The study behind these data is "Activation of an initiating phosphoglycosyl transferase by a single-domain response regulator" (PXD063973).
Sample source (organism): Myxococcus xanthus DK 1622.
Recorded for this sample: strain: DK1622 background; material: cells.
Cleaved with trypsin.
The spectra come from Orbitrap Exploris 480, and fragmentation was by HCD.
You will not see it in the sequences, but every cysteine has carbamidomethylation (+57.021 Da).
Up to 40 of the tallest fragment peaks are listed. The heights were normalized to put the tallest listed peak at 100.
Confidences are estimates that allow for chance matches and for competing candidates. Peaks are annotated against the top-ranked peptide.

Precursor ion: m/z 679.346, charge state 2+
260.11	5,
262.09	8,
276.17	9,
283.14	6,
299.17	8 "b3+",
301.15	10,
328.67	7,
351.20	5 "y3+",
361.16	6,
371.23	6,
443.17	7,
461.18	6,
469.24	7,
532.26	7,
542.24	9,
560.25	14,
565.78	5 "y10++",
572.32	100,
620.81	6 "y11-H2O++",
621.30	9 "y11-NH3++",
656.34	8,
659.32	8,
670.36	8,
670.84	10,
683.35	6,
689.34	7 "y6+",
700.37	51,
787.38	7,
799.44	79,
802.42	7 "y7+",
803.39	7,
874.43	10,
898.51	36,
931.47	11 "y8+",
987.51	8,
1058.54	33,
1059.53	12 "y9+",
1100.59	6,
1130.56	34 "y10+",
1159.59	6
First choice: VQAQELNSHFGK (99%)
Modifications: none
Chemical formula: C59H92N18O19
Calculated monoisotopic mass: 1356.6786 Da
Share of listed intensity explained: 18%
Bonds covered: 6 of 11
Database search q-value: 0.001
From protein: Lipoprotein (MXAN_2188, Q1DAB2)
Precursor neutral mass: 1356.677 Da
Likely co-fragmented peptide: AGATCVVQPGGSVR, 2+, precursor 679.85. Ions: b4+ = 301.15; b6+ = 560.25; y6+ = 572.32; b7+ = 659.32; y7+ = 700.37; b8+ = 787.38; y8+ = 799.44; y9+ = 898.51; y10+ = 1058.54; y11+ = 1159.59